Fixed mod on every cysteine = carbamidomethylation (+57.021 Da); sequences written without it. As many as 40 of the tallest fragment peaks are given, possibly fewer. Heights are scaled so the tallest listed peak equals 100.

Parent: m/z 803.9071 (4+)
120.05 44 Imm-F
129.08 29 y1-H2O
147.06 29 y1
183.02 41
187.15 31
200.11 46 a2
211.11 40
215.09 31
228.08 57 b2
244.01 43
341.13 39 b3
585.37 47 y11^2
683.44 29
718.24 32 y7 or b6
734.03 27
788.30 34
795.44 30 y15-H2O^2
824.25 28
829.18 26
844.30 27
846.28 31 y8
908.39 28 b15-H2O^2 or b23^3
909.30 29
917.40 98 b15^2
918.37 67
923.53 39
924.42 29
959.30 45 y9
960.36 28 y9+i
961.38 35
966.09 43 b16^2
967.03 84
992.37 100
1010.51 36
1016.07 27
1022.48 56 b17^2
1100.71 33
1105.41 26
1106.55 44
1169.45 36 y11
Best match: NLLTFECHFDRGDIDPLPIIQQVEAGSK (90%)
Modified residues: only the fixed ones | Chemical formula: C142H222N38O45S | Monoisotopic mass: 3211.5972 Da | Mass error: +0.7 ppm | Share of listed intensity explained: 44% | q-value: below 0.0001 | Measured neutral mass: 3211.599 Da | Order not fixed by the main ion series: N1-L2, T4-D15, P18-I19, Q21-S27

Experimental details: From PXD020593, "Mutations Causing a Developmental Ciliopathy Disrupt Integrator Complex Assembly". Species listed for the study: Drosophila melanogaster and Homo sapiens. Sample conditions: strain: S2. Digested with trypsin. Mass spectrometer used: Orbitrap Fusion. Fragment tolerance: 0.5 m/z.